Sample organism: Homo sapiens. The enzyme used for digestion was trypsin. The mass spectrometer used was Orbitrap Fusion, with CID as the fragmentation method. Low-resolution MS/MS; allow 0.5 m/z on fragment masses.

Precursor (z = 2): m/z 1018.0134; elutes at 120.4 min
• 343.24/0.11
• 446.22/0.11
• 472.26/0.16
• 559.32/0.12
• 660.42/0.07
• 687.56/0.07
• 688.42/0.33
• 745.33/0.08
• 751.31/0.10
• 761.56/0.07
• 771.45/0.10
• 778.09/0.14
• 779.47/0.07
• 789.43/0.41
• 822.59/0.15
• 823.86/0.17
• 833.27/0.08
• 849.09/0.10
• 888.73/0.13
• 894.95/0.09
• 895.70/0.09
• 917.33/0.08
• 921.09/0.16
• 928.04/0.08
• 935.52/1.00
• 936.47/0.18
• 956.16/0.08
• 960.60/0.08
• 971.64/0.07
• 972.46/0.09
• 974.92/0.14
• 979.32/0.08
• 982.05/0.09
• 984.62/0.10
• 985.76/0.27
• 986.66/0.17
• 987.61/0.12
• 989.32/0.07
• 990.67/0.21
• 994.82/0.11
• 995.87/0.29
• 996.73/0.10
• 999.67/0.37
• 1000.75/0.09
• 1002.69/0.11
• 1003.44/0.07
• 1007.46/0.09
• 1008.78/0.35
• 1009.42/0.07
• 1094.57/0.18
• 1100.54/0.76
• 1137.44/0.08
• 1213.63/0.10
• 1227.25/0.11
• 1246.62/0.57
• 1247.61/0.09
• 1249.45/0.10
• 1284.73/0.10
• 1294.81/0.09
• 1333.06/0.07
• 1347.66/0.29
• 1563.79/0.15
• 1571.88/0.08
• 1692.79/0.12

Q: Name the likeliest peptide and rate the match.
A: [TMT6plex]-IESETPVDLASSMPSSR (0.99)

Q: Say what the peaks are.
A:
343.24  b1
446.22  y4
472.26  b2
559.32  b3
660.42  a4
688.42  b4
751.31  y7
761.56  a5
771.45  b5-H2O
789.43  b5
917.33  y9-H2O
935.52  y9
936.47  y9+i
1008.78  p-H2O(2+)
1100.54  b8
1213.63  b9
1246.62  y12
1247.61  y12+i
1284.73  b10
1347.66  y13
1563.79  y15
1571.88  b13-H2O
1692.79  y16

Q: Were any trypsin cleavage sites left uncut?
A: No.